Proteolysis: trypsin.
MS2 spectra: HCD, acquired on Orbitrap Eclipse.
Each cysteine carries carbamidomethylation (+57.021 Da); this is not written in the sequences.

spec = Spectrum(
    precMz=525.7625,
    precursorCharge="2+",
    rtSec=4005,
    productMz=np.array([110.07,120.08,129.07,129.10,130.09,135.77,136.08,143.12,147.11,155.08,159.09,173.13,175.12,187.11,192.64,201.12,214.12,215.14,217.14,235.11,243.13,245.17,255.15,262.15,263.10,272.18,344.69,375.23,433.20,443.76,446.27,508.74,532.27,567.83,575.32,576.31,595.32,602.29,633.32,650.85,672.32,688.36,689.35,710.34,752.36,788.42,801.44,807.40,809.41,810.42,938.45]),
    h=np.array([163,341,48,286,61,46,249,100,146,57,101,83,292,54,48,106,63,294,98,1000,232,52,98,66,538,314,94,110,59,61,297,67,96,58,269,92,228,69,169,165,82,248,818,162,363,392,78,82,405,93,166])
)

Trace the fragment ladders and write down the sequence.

At charge 2+, a precursor m/z of 525.7625 gives a neutral mass of 1049.510 Da.

The y series is read from the C-terminus and starts from water plus a proton (19.018):
y1 175.12: +156.10 = R
y2 262.15: +87.03 = S
y3 375.23: +113.08 = L/I
y4 446.27: +71.04 = A
y5 575.32: +129.05 = E
y6 689.35: +114.03 = N
y7 788.42: +99.07 = V
MH+ exceeds the last y ion by 262.10, corresponding to a gap that may be D + F, or M + M (this step gives no order)

Together the steps give (262.10 Da)VNEALSR, with each open stretch written as its mass. Each L may be isoleucine.

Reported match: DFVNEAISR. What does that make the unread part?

262.10: DF, 262.095 by calculation
Whole peptide: calculated 1049.514 Da, measured 1049.510.

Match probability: 99%
Assignments: 175.12 [y1 +R]; 262.15 [y2 +S]; 375.23 [y3 +I]; 446.27 [y4 +A]; 575.32 [y5 +E]; 689.35 [y6 +N]; 788.42 [y7 +V]; 263.10 [b2 +DF]; 672.32 [y6-NH3]; 235.11 [a2]; 173.13 [internal IS-CO]; 201.12 [internal IS]; 214.12 [internal VN]; 120.08 [immonium F]